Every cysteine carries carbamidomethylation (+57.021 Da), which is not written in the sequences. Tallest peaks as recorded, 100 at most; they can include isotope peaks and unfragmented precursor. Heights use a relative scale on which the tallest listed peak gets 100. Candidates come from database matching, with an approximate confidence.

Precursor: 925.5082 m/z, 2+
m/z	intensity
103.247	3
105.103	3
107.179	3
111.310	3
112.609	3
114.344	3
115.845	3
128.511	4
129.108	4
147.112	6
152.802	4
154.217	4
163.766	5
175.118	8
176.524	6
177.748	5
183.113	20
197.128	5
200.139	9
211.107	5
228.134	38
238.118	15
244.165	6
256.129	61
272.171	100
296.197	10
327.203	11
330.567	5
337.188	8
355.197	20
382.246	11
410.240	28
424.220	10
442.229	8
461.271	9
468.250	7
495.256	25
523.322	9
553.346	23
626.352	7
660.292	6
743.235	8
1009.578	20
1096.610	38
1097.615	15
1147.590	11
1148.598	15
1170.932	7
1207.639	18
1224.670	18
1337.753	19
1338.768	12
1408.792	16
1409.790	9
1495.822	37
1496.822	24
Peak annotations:
ion	m/z
y1+	147.11
y5+	553.35
y10+	1009.58
y11+	1096.61
y12+	1224.67
y13+	1337.75
y14+	1408.79
y15+	1495.82
b2+	256.13
b3+	355.20
b4+	442.23
b6+	626.35
y12-NH3+	1207.64
b2-H2O+	238.12
b3-H2O+	337.19
b4-H2O+	424.22
b5-H2O+	495.26
a2+	228.13
a3+	327.20
y11+ isotope	1097.62
y13+ isotope	1338.77
y14+ isotope	1409.79
y15+ isotope	1496.82
Sequences that fit:
1) (+42.01)-NVVSALQSGANTIHGVLK	0.75
Measured neutral mass: 1849.002 Da

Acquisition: Sample origin: Prevotella intermedia ATCC 25611 = DSM 20706. enzyme=trypsin. MS instrument: Orbitrap Fusion Lumos.